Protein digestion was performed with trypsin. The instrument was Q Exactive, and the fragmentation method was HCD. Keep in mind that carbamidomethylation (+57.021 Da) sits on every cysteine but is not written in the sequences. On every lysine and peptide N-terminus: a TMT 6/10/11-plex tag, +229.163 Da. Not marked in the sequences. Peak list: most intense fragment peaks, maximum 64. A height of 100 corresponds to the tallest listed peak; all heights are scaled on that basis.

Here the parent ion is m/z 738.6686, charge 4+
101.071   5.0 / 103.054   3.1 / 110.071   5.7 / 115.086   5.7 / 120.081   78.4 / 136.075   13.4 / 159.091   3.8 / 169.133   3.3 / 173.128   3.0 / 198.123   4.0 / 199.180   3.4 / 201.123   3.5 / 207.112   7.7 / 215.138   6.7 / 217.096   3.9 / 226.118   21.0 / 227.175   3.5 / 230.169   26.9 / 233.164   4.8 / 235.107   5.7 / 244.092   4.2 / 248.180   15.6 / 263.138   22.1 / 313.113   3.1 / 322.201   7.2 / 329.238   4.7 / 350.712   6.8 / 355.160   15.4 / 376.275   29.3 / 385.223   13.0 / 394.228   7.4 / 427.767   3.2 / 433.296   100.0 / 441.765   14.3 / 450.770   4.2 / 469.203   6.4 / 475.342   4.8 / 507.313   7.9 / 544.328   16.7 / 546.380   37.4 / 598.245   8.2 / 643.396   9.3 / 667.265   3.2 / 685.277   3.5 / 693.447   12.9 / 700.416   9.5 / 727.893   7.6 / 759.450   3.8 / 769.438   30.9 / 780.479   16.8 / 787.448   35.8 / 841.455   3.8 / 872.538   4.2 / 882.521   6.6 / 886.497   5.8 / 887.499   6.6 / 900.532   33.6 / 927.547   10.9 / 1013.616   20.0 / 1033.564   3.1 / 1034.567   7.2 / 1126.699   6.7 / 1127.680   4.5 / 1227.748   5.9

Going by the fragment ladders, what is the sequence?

The neutral mass is 2950.645 Da for the 4+ precursor at m/z 738.6686.

y ladder as read from the C-terminus, with water plus a proton (19.018) as the base:
y1 376.275: +357.257 = K(+229.16)
y2 433.296: +57.021 = G
y3 546.380: +113.084 = L/I
y4 693.447: +147.067 = F
y5 780.479: +87.032 = S
y6 927.547: +147.068 = F
Last y -> MH+ (whole peptide): 2024.11 = an open gap

b series, read from the N-terminus, starting from a proton (1.007):
b1 329.238: +328.231 = V with the terminal +229.16
b3 544.328: +215.090 = tentatively N + T, or Q + S, order unknown
b4 643.396: +99.068 = V
b5 700.416: +57.020 = G
b6 787.448: +87.032 = S
b7 900.532: +113.084 = L/I
b8 1013.616: +113.084 = L/I
b9 1126.699: +113.083 = L/I
b10 1227.748: +101.049 = T

From b 1227.748, y 927.547 and the neutral mass: 797.36 = an open gap

That gives V(215.090 Da)VGSLLLT(797.36 Da)FSFLGK; these steps do not settle the rest. Each L may be isoleucine.

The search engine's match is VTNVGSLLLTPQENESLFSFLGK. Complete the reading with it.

Gap 215.090 -> TN (215.091)
Gap 797.36 -> PQENESL (797.356)
Total: 2950.642 Da calculated, 2950.645 Da from the precursor.

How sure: confident, 99%
Identified fragments: {"101.071": "Imm-Q", "120.081": "Imm-F", "173.128": "int. SL-CO", "198.123": "int. PQ-CO", "199.180": "int. LL-CO", "201.123": "int. SL", "207.112": "int. FS-CO", "215.138": "int. LT", "217.096": "int. FS-H2O", "226.118": "int. PQ", "227.175": "int. LL", "230.169": "tag ion", "235.107": "int. FS", "244.092": "int. EN", "329.238": "b1", "355.160": "int. PQE", "376.275": "y1", "433.296": "y2", "469.203": "int. PQEN", "544.328": "b3", "546.380": "y3", "598.245": "int. PQENE", "643.396": "b4", "685.277": "int. PQENES", "693.447": "y4", "700.416": "b5", "759.450": "a6", "769.438": "b6-H2O", "780.479": "y5", "787.448": "b6", "872.538": "a7", "882.521": "b7-H2O", "900.532": "b7", "927.547": "y6", "1013.616": "b8", "1126.699": "b9", "1227.748": "b10"}